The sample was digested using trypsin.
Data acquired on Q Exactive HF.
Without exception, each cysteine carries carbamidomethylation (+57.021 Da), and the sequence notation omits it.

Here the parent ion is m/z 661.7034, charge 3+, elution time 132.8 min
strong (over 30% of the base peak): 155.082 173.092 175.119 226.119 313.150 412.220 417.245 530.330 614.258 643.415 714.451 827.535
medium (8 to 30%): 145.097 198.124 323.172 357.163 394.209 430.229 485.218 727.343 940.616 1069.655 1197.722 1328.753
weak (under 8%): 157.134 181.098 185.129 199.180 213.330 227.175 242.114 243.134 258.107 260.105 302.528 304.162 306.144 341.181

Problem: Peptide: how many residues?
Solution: The peptide is 18 residues long.

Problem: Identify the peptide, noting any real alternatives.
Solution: ATASVPQMQELIALLIER
Estimated probability: 0.99

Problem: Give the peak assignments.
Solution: 145.097: a2, 155.082: b2-H2O, 157.134: int. IA-CO, 173.092: b2, 175.119: y1, 185.129: int. IA, 199.180: int. LI-CO, 226.119: b3-H2O, 227.175: int. LI, 243.134: int. EL, 258.107: int. QE, 260.105: int. QM, 304.162: y2, 313.150: b4-H2O, 412.220: b5-H2O, 417.245: y3, 430.229: b5, 485.218: int. PQMQ, 530.330: y4, 614.258: int. PQMQE, 643.415: y5, 714.451: y6, 727.343: int. PQMQEL, 827.535: y7, 940.616: y8, 1069.655: y9, 1197.722: y10, 1328.753: y11